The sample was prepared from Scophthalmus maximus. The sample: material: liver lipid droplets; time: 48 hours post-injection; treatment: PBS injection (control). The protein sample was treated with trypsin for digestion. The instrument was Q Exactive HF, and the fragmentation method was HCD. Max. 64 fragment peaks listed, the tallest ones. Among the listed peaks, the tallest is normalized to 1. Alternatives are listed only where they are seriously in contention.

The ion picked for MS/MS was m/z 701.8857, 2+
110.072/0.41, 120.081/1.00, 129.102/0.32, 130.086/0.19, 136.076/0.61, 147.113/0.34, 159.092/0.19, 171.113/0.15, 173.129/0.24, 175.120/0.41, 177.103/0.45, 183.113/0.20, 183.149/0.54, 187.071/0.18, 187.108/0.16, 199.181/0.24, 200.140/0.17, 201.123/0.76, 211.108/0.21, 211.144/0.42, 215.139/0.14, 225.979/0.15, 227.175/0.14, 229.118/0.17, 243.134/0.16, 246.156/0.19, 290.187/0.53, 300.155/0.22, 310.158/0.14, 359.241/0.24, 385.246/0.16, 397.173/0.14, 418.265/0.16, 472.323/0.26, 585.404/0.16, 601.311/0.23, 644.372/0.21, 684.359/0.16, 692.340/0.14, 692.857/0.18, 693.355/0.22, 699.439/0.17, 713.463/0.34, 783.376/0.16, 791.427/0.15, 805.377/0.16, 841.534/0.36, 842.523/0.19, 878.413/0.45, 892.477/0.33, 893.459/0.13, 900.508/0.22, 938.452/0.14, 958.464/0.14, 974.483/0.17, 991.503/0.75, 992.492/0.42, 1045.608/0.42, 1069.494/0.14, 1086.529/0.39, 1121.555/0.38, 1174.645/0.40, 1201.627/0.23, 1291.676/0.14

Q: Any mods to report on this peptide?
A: No modifications to list.

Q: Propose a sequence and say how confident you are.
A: EVEGFQQLLLAR
Conf.: 99%

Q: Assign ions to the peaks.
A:
immonium F: 120.081
y1+: 175.120
a2+: 201.123
b2-H2O+: 211.108
b2+: 229.118
y2+: 246.156
y3+: 359.241
b4-H2O+: 397.173
y4+: 472.323
y5+: 585.404
y6+: 713.463
y7+: 841.534
y9+: 1045.608
y10+: 1174.645